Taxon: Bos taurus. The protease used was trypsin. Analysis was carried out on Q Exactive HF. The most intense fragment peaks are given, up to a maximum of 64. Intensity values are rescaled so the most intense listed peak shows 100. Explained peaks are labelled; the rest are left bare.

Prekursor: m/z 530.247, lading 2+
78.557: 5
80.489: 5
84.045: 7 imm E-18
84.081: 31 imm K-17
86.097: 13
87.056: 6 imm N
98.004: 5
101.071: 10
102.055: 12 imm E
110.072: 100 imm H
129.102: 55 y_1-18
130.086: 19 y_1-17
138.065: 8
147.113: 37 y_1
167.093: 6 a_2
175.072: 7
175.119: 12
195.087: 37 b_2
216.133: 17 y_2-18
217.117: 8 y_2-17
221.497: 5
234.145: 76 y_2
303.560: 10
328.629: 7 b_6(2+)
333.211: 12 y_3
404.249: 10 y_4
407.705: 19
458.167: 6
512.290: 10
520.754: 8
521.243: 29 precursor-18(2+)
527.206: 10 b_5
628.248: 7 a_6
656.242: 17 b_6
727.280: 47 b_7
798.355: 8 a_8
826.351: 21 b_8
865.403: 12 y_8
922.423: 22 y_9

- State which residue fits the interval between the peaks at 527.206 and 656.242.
  The two peaks differ by 129.036; this matches glutamate (E), residue mass 129.043.

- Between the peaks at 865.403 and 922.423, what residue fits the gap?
  A gap of 57.020 fits glycine (G), residue mass 57.021.

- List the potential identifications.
  HGSNMEAVSK [high, 99%]

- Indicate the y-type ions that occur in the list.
  y1, y2, y3, y4, y8 and y9.

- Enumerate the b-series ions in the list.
  b2, b5, b6, b7 and b8.

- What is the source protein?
  Acetyl-CoA acetyltransferase 2 (ACAT2, Q17QI3), residues 224 to 233.

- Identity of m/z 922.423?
  Ion: y_9. m/z: 922.423. Corresponds to the last 9 residues (GSNMEAVSK), charge 1+.